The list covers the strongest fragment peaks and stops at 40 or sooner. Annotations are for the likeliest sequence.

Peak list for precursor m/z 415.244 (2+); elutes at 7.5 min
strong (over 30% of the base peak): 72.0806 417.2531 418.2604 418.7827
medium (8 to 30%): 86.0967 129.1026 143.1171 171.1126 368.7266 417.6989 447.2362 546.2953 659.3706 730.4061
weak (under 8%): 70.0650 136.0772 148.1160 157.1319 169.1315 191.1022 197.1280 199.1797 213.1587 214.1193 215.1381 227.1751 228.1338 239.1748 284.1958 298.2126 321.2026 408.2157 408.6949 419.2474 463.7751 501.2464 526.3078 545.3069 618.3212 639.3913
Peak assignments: 72.0806 immonium V, 86.0967 immonium L/I, 129.1026 y1-H2O+, 143.1171 a2+, 171.1126 b2+, 284.1958 b3+, 659.3706 y6+, 730.4061 y7+
Match: VALVDGQK [0.90]
Calculated mass: 828.4705 Da | Intensity explained: 31% | Backbone bonds with an ion: 3 of 7 | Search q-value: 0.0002 | Protein: Ribonuclease E (rne, G4T340) | Protein positions: 16-23 | Precursor neutral mass: 828.473 Da | Order not shown by the fragments: V4-K8

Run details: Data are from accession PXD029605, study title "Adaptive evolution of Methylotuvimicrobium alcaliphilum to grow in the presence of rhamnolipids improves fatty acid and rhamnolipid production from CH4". Material from Methylotuvimicrobium alcaliphilum 20Z was analysed. The sample: material: cells; medium: Pi medium with methane. Digestion was done with trypsin. Mass spectrometer used: 6550 iFunnel Q-TOF LC/MS.